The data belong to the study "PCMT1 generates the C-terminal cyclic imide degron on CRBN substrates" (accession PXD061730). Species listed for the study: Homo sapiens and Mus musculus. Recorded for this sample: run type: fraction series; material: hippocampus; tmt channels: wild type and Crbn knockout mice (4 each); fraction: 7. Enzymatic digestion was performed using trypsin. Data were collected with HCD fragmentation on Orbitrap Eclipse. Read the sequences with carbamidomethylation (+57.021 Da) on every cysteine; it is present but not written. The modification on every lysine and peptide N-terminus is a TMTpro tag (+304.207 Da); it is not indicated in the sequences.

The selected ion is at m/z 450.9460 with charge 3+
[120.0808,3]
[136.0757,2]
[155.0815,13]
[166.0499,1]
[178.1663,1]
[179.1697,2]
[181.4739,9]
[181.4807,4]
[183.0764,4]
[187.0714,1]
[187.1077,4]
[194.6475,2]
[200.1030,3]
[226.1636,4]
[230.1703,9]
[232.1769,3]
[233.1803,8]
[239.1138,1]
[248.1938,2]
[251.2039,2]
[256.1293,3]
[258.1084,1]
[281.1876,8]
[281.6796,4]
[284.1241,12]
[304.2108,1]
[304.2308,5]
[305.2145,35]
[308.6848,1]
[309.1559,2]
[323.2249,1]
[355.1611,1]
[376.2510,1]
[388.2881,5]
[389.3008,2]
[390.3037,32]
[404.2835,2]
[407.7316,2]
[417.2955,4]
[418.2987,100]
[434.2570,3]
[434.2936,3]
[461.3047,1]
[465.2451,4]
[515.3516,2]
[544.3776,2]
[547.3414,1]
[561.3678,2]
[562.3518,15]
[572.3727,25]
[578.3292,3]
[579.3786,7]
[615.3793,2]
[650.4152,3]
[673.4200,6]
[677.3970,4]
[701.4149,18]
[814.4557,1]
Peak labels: 418.2987 [b1], 305.2145 [cleaved tag], 390.3037 [a1], 572.3727 [b3], 701.4149 [b4], 562.3518 [y2-NH3], 155.0815 [int. PG], 284.1241 [int. PGE], 579.3786 [y2], 673.4200 [a4], 281.6796 [y2-NH3++], 226.1636 [y1++], 650.4152 [y3], 434.2936 [y1-NH3], 200.1030 [int. AQ], 544.3776 [a3], 515.3516 [b2], 561.3678 [y2-H2O], 187.0714 [int. GE], 355.1611 [int. PGEA], 258.1084 [int. GEA]
ID: LPGEAQK
Confidence: near certain, 98%
Elemental formula: C48[13C]14H105N11[15N]4O17
Error: -0.2 ppm
Bonds covered: 6 of 6
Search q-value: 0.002